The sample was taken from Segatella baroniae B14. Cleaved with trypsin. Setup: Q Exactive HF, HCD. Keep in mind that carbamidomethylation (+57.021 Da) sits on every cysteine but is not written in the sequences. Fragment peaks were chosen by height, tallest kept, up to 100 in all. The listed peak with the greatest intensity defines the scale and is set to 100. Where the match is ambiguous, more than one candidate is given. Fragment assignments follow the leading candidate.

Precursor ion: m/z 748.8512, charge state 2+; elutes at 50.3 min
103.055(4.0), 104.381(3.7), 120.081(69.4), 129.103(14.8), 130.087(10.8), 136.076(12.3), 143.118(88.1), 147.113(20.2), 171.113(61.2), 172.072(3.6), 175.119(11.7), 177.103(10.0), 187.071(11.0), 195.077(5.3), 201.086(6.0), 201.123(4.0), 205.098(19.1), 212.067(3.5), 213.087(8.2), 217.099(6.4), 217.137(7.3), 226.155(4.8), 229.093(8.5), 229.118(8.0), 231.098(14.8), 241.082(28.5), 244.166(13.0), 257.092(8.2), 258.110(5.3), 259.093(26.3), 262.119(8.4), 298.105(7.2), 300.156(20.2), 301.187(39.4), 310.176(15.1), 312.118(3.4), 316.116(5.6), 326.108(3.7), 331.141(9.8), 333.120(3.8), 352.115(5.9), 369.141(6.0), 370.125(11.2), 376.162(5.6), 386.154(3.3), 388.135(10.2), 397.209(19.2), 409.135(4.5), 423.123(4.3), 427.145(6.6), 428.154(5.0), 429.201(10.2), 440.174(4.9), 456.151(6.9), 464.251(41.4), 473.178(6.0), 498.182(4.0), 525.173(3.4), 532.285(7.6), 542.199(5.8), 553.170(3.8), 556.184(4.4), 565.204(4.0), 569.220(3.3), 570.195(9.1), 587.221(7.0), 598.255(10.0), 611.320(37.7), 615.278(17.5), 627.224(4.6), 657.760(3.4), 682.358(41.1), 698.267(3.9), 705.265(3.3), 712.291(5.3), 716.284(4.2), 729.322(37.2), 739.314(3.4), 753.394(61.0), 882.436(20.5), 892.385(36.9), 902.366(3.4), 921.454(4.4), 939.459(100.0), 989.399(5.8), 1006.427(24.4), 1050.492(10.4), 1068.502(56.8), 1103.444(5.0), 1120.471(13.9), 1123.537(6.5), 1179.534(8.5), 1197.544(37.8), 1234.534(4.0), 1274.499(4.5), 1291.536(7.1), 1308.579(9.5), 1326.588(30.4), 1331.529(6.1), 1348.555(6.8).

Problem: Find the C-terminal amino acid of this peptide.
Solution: K (lysine).

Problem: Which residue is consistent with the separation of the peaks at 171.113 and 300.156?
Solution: Gap 129.043: glutamate (E), residue mass 129.043.

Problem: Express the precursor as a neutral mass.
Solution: 1495.688 Da, from (m/z − 1.00728) × 2.

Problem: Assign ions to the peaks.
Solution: y1 +K 147.113, y2 +P 244.166, y3 +G 301.187, y4 +Y 464.251, y5 +F 611.320, y6 +A 682.358, y7 +A 753.394, y8 +E 882.436, y9 +G 939.459, y10 +E 1068.502, y11 +E 1197.544, y12 +E 1326.588, b2 +AV 171.113, b3 +E 300.156, b4 +E 429.201, y1-H2O 129.103, y1-NH3 130.087, y2-H2O 226.155, y9-H2O 921.454, y10-H2O 1050.492, y11-H2O 1179.534, y12-H2O 1308.579, a2 143.118, int. EG 187.071, int. EA 201.086, int. VE-CO 201.123, int. VE 229.118, int. EE-CO 231.098, int. EE-H2O 241.082, int. GEA 258.110, int. EE 259.093, int. EEG-H2O 298.105, int. EEG 316.116, int. EEE-H2O 370.125, int. EEE 388.135, imm F 120.081, imm Y 136.076

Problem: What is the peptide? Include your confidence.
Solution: AVEEEGEAAFYGPK
Est. probability: 99%
Other contenders: none found

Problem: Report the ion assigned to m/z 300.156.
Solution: What appears at m/z 300.156 is b3, namely the first 3 residues (AVE), charge 1+.

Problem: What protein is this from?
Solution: Threonine--tRNA ligase (thrS, D8DUN8), residues 461 to 474.

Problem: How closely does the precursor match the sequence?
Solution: From the calculated m/z, 748.8488, an error of +3.2 ppm follows.